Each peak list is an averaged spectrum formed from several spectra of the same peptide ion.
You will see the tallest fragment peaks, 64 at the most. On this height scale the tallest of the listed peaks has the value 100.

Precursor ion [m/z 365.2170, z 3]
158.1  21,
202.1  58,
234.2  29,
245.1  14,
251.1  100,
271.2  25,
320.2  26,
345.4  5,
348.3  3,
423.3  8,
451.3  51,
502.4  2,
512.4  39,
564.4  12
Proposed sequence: LHEALELLR (strong)
Formula: C49H84N14O14
Bond coverage: 3 of 8
Residues the ladder does not order: L1-H2, E3-A4, E6-R9
Peak labels: {"y(1)-NH3": 158.1, "b(2)": 251.1, "y(2)-NH3": 271.2, "b(4)": 451.3, "b(5)": 564.4}

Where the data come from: The specimen is from Zea mays. Fragmentation: HCD. Fragments were measured at unit resolution, so match them within 0.5 m/z.